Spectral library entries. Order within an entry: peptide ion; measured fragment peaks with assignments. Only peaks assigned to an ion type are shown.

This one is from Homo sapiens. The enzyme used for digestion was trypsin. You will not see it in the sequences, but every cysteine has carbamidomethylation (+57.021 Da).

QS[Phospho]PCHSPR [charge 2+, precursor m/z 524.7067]
359.200 35 <y3> | 475.713 37 <precursor-H3PO4 2+> | 476.213 42 <precursor-H3PO4 2+ isotope> | 496.264 25 <y4> | 515.701 45 <precursor-H2O 2+>
516.191 100 <precursor-NH3 2+> | 656.288 14 <y5> | 753.349 22 <y6> | 902.340 9 <y7-H2O>
Probability correct: 0.99

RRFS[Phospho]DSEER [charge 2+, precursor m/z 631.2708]
296.188 2 <b2-NH3> | 304.161 5 <y2> | 520.238 2 <y4> | 582.281 100 <precursor-H3PO4 2+> | 617.250 2 <y5-H2O>
622.758 18 <precursor-NH3 2+> | 635.254 2 <y5> | 644.329 2 <b5-H3PO4> | 742.301 2 <b5> | 802.263 1 <y6>
958.381 1 <b7>
Probability correct: 0.98